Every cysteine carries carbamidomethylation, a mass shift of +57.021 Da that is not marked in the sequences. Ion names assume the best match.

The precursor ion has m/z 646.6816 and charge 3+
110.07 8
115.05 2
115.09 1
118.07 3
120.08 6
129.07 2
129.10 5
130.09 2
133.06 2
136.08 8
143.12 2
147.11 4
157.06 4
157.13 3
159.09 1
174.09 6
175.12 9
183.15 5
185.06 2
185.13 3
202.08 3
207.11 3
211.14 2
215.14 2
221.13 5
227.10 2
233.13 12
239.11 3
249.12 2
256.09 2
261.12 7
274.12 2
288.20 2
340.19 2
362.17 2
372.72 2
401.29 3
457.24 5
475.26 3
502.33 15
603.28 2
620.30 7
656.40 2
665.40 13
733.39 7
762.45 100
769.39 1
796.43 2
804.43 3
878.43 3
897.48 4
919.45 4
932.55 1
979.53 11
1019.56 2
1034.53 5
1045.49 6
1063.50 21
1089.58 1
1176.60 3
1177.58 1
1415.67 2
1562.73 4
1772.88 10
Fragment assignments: [(762.45, "y6"), (1063.50, "b10"), (502.33, "y4"), (665.40, "y5"), (233.13, "PY-CO internal"), (175.12, "y1"), (136.08, "immonium Y"), (261.12, "PY internal"), (733.39, "b6"), (620.30, "b5"), (1045.49, "b10-H2O"), (183.15, "LP-CO internal"), (457.24, "b4"), (919.45, "b8"), (401.29, "y3"), (157.13, "LA-CO internal"), (185.13, "LA internal"), (804.43, "b7"), (475.26, "LPYT internal"), (1176.60, "b11"), (288.20, "y2"), (211.14, "LP internal"), (362.17, "PYT internal"), (372.72, "y6-H2O 2+"), (796.43, "y14-H2O 2+"), (603.28, "b5-NH3"), (215.14, "TI internal"), (932.55, "y8"), (769.39, "b14 2+")]
Possible sequences:
- KAEQYLADSGLPYTIIR | 0.99
Mass error: -1.5 ppm; Explained intensity: 67%; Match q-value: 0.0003; Protein match: NAD(P)-binding domain-containing protein (LOC100824992, I1HMZ2); Neutral mass: 1937.023 Da; Order not shown by the fragments: K1-Q4

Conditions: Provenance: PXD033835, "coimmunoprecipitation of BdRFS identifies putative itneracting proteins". This one is from Brachypodium distachyon. Sample details: material: leaf; health: healthy; extract: co-immunoprecipitation eluate, in-gel trypsin digest. Proteins were subjected to digestion with trypsin. Mass spectrometer used: Q Exactive HF. Fragment peaks have been charge-reduced to 1+ wherever their charge could be determined.